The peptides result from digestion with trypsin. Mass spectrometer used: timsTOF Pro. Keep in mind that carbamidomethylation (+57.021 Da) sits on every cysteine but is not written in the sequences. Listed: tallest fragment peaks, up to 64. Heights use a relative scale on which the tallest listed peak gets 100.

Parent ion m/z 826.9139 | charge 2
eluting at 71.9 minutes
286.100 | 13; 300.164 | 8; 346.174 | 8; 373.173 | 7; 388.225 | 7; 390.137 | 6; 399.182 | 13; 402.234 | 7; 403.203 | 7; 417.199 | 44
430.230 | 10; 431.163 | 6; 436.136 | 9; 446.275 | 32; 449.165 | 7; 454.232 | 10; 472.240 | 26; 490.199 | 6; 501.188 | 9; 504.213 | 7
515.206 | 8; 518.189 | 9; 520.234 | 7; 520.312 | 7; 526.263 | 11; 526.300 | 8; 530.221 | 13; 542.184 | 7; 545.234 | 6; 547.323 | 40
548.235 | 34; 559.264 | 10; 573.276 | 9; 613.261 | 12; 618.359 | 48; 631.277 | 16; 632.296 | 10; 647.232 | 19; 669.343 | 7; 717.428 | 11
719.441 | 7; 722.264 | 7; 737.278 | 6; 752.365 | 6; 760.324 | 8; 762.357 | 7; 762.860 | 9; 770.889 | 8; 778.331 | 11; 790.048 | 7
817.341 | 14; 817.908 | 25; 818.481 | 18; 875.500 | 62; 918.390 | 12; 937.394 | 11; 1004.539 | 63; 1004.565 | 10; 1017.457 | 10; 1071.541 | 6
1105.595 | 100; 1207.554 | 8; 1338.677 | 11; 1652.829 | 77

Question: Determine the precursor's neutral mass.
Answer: 1651.813 Da, i.e. (m/z − 1.00728) × 2.

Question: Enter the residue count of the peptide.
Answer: 15 amino acid residues.

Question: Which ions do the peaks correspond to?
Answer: {"y3": 446.275, "y4": 547.323, "y5": 618.359, "y6": 717.428, "y7": 818.481, "y8": 875.500, "y9": 1004.539, "y10": 1105.595, "y12(2+)": 669.343, "b4": 417.199, "b5": 548.235, "b7": 778.331, "b12": 1207.554, "b4-H2O": 399.182, "b5-H2O": 530.221, "b6-H2O": 631.277, "b7-H2O": 760.324, "b8-H2O": 817.341, "b9-H2O": 918.390, "b10-H2O": 1017.457, "prec-H2O(2+)": 817.908, "prec": 1652.829}

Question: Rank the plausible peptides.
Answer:
1. LSDTMTEGTVATWLK 0.99

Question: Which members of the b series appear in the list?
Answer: b4, b5, b7 and b12.

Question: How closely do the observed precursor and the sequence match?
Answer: The computed m/z is 826.9136; the error is therefore +0.3 ppm.